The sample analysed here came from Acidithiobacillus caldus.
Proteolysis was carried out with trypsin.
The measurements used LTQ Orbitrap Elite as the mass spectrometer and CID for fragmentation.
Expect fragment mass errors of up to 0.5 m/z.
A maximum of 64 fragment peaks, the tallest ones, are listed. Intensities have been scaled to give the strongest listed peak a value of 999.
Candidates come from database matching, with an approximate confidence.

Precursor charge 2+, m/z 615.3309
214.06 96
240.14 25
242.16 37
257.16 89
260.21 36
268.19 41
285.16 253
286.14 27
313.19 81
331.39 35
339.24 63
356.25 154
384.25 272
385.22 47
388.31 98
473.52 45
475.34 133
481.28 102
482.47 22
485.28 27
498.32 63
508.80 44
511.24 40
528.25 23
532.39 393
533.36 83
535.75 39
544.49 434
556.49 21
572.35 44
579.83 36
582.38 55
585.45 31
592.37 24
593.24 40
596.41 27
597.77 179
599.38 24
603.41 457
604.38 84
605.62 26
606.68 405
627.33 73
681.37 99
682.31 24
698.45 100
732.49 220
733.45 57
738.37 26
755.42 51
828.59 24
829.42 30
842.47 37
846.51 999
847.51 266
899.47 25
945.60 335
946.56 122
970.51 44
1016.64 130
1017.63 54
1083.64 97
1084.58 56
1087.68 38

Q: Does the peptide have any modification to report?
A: The answer is no.

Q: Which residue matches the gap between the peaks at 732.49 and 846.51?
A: The difference is 114.02, which corresponds to asparagine (N), residue mass 114.04.

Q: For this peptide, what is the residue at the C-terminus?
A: Lysine, K.

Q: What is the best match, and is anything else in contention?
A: AAAAVNEAGSGALK - firm, 99%

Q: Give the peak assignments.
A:
260.21	y2+
331.39	y3+
388.31	y4+
475.34	y5+
532.39	y6+
603.41	y7+
732.49	y8+
846.51	y9+
945.60	y10+
473.52	y10++
1016.64	y11+
508.80	y11++
1087.68	y12+
544.49	y12++
214.06	b3+
285.16	b4+
384.25	b5+
498.32	b6+
627.33	b7+
698.45	b8+
755.42	b9+
842.47	b10+
899.47	b11+
970.51	b12+
1083.64	b13+
242.16	y2-H2O+
585.45	y7-H2O+
828.59	y9-H2O+
829.42	y9-NH3+
481.28	b6-NH3+
681.37	b8-NH3+
738.37	b9-NH3+
257.16	a4+
356.25	a5+
599.38	a7+
606.68	precursor-H2O++
385.22	b5+ isotope
482.47	b6-NH3+ isotope
533.36	y6+ isotope
604.38	y7+ isotope
682.31	b8-NH3+ isotope
733.45	y8+ isotope
847.51	y9+ isotope
946.56	y10+ isotope
1017.63	y11+ isotope
1084.58	b13+ isotope

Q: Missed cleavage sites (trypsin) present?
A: No, none.

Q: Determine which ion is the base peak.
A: At m/z 846.51 the ion is y9+, which denotes the last 9 residues (NEAGSGALK), charge 1+.

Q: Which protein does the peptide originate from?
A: Probable cytosol aminopeptidase (pepA, A0A1E7YQ04), residues 31 to 44.

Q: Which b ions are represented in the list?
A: b3, b4, b5, b6, b7, b8, b9, b10, b11, b12 and b13.